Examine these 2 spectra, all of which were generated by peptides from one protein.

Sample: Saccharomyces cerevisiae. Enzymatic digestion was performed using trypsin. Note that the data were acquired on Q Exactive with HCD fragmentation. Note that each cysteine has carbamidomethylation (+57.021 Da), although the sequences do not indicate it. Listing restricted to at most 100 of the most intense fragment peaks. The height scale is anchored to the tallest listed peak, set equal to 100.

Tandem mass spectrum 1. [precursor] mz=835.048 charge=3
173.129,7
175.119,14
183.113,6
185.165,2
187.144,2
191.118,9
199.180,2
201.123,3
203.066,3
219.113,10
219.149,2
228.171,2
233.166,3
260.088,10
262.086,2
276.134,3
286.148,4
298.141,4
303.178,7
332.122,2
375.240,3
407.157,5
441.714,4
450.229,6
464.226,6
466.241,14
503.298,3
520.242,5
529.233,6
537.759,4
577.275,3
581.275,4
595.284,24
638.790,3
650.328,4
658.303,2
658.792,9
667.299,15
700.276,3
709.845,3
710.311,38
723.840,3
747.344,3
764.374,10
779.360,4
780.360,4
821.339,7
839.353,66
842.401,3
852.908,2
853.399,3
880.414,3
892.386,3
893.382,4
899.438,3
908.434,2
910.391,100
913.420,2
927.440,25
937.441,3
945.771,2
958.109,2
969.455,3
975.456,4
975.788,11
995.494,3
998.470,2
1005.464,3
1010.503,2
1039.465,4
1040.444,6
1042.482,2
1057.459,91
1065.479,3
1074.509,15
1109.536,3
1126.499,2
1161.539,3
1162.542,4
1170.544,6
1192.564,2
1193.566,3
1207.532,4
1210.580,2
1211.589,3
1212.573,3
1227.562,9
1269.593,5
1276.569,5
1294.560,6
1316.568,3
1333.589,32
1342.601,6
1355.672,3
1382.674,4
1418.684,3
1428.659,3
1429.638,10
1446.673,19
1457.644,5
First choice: KVFQM[+15.9949]NYFSDGLFAEDEYQR, 99%
Ion assignments:
- y7, 910.391
- y8, 1057.459
- y6, 839.353
- y5, 710.311
- b11, 1333.589
- b7, 927.440
- y4, 595.284
- b12, 1446.673
- b11^2+, 667.299
- b8, 1074.509
- y1, 175.119
- y3, 466.241
- b6, 764.374
- internal FA, 219.113
- internal SDG, 260.088
- y10, 1227.562
- internal FA-CO, 191.118
- y2, 303.178
- y6-H2O, 821.339
- y8^2+, 529.233
- y11, 1342.601
- y9, 1170.544
- b7^2+, 464.226
- b10, 1276.569
- internal FSDG, 407.157
- b11-CH4SO, 1269.593
- b12-CH4SO, 1382.674
- y2-NH3, 286.148
- b5, 650.328
- b8^2+, 537.759
- b9^2+, 581.275
- b9 iso1, 1162.542
- b3, 375.240
- b10-CH4SO, 1212.573
- y7-H2O, 892.386
- b11-NH3, 1316.568
- b9, 1161.539
- y4-H2O, 577.275
- internal SD, 203.066
- b6-NH3, 747.344
- a12, 1418.684
- b10^2+, 638.790
- b12^2+, 723.840
- b12-H2O, 1428.659
- b4, 503.298
- internal FQ, 276.134
- b2, 228.171
- internal M[+15.9949]N, 262.086

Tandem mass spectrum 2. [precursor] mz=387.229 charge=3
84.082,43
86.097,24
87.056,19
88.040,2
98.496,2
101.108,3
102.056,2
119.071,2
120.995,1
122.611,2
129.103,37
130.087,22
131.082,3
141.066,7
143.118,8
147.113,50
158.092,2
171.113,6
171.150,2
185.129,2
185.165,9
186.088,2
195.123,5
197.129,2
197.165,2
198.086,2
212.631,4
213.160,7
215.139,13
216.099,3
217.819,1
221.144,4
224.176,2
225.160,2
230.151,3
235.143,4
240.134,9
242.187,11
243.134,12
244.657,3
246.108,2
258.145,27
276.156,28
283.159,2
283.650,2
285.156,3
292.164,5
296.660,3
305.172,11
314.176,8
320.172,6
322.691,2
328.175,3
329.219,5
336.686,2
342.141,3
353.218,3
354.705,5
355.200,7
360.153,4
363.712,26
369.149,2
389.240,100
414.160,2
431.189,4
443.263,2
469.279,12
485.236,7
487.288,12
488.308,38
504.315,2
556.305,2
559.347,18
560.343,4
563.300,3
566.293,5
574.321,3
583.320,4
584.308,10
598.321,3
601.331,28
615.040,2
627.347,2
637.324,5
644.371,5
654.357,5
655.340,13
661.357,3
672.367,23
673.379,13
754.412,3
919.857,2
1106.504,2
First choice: KLSGTNAVLEK, 99%
Ion assignments:
- y3, 389.240
- y1, 147.113
- imm K-NH3, 84.082
- y4, 488.308
- y1-H2O, 129.103
- y2, 276.156
- b6, 601.331
- y2-H2O, 258.145
- imm L/I, 86.097
- b7, 672.367
- y1-NH3, 130.087
- imm N, 87.056
- y5, 559.347
- internal LE-CO, 215.139
- b7-NH3, 655.340
- b5-H2O, 469.279
- internal LE, 243.134
- b5, 487.288
- b2, 242.187
- b6-NH3, 584.308
- internal VL-CO, 185.165
- internal AV-CO, 143.118
- internal VL, 213.160
- internal AV, 171.113
- y3^2+, 195.123
- b6-H2O^2+, 292.164
- b7-H2O, 654.357
- a7, 644.371
- b3, 329.219
- b5-H2O^2+, 235.143
- internal SGTN, 360.153
- b6-H2O, 583.320
- b7-NH3^2+, 328.175
- a1, 101.108
- y4^2+, 244.657
- internal TN, 216.099
- internal NAV, 285.156
- b8-NH3, 754.412
- internal NA-CO, 158.092
- internal NA, 186.088
- b7^2+, 336.686
- imm E, 102.056
- internal SGT, 246.108
- internal TN-H2O, 198.086
- b2-H2O, 224.176
- b2-NH3, 225.160

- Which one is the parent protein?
  RNA polymerase-associated protein RTF1 (RTF1, P53064).

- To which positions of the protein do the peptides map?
  KVFQMNYFSDGLFAEDEYQR (321-340), KLSGTNAVLEK (391-401).

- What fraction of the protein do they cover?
  31 out of 558 residues (6%).